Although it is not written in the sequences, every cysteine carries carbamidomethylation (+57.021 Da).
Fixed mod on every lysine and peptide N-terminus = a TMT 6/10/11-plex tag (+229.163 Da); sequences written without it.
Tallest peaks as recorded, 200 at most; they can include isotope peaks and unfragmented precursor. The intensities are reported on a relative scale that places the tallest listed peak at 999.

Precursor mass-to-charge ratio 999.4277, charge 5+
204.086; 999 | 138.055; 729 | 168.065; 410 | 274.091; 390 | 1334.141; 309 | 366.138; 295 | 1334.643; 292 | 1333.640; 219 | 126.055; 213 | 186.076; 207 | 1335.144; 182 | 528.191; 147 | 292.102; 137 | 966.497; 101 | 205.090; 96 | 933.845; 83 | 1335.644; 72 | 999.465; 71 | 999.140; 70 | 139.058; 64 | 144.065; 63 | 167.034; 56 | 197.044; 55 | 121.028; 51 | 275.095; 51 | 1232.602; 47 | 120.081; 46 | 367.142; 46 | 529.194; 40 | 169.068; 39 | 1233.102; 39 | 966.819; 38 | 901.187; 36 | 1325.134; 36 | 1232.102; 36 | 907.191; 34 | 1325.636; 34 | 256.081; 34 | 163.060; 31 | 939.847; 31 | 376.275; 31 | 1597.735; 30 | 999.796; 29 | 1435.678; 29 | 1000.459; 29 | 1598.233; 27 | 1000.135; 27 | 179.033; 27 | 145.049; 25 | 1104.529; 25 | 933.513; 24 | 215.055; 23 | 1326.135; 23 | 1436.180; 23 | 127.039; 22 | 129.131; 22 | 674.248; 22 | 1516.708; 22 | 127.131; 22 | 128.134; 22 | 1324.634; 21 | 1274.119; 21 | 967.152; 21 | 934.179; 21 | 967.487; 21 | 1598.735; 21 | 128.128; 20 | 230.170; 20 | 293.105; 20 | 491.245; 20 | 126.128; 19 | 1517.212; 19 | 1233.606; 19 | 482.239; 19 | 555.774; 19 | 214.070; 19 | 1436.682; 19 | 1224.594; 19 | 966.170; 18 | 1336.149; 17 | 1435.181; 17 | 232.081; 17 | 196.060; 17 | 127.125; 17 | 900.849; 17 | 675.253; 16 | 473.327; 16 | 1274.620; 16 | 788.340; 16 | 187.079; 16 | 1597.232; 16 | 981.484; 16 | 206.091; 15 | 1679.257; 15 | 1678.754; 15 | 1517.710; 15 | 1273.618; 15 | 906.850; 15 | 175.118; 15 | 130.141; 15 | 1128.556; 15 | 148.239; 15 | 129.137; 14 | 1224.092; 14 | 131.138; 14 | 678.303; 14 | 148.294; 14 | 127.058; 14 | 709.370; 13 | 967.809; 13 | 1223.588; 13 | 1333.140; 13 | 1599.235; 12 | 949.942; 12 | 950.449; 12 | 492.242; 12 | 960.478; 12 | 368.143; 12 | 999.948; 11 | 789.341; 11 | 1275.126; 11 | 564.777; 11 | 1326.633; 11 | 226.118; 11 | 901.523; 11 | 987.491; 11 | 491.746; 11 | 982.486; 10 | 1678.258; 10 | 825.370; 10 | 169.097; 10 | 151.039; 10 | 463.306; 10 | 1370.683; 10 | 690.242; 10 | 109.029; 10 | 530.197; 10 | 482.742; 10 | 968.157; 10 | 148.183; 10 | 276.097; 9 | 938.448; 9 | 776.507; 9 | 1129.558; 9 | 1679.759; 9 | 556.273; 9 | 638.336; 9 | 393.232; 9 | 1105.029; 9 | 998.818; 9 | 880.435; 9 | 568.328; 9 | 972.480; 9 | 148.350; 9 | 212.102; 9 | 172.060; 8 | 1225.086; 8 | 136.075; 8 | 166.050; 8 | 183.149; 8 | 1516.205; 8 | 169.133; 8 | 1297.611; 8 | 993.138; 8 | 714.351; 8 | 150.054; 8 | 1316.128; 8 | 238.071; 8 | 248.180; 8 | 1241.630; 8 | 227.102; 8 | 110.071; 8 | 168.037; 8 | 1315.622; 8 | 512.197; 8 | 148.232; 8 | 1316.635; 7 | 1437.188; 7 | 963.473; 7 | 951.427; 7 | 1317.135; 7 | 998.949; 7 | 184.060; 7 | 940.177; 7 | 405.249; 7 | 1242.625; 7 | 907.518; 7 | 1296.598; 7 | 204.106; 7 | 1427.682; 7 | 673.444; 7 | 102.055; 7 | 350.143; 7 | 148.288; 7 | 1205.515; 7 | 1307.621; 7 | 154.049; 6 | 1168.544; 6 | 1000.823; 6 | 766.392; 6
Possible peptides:
  YSGTAGNTFLEGATELFGEN(+2528.88)R as its M+1 isotope (prob. 90%)
Modified residues: an N-glycan of composition HexNAc4Hex7NeuAc2 on N20 | Elemental formula: C201[13C]4H320N33[15N]O108 | Monoisotopic mass: 4991.0698 Da | Matched intensity: 68% | Species: Danio rerio
Annotated peaks: immonium E (102.055) | immonium F (120.081) | reporter ion (126.128) | reporter ion (127.125) | reporter ion (127.131) | reporter ion (128.128) | reporter ion (128.134) | reporter ion (129.131) | reporter ion (129.137) | reporter ion (130.141) | reporter ion (131.138) | HexNAc fragment oxonium (138.055) | HexNAc fragment oxonium isotope (139.058) | HexNAc fragment oxonium (144.065) | HexNAc-2H2O oxonium (168.065) | HexNAc-2H2O oxonium isotope (169.068) | y1 (175.118) | HexNAc-H2O oxonium (186.076) | HexNAc-H2O oxonium isotope (187.079) | HexNAc oxonium (204.086) | HexNAc oxonium isotope (205.090) | HexNAc oxonium 2nd isotope (206.091) | intact tag (230.170) | NeuAc-H2O oxonium (274.091) | NeuAc-H2O oxonium isotope (275.095) | NeuAc-H2O oxonium 2nd isotope (276.097) | NeuAc oxonium (292.102) | NeuAc oxonium isotope (293.105) | HexHexNAc oxonium (366.138) | HexHexNAc oxonium isotope (367.142) | HexHexNAc oxonium 2nd isotope (368.143) | Hex2HexNAc oxonium (528.191) | Hex2HexNAc oxonium isotope (529.194) | Hex2HexNAc oxonium 2nd isotope (530.197) | b5 (709.370) | b8 (981.484) | b8 isotope (982.486) | b9 (1128.556) | b9 isotope (1129.558) | Y0++ (1232.102) | Y0++ isotope (1232.602) | Y0++ 2nd isotope (1233.102) | Y0++ 3rd isotope (1233.606) | Y1++ (1333.640) | Y1++ isotope (1334.141) | Y1++ 2nd isotope (1334.643) | Y1++ 3rd isotope (1335.144) | Y2++ (1435.181) | Y2++ isotope (1435.678) | Y2++ 2nd isotope (1436.180) | Y2++ 3rd isotope (1436.682) | Y4++ (1597.232) | Y4++ isotope (1597.735) | Y4++ 2nd isotope (1598.233) | Y4++ 3rd isotope (1598.735) | Y5++ (1678.258) | Y5++ isotope (1678.754) | Y5++ 2nd isotope (1679.257) | Y5++ 3rd isotope (1679.759)

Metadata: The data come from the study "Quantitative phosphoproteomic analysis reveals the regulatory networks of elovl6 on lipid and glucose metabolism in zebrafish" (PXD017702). The origin of the sample is Danio rerio. Sample conditions: material: liver; extract: IMAC phosphopeptide enrichment; tmt mix: wild type and elovl6 knockout livers. Protein cleavage by trypsin. The measurements used Q Exactive Plus as the mass spectrometer and HCD for fragmentation.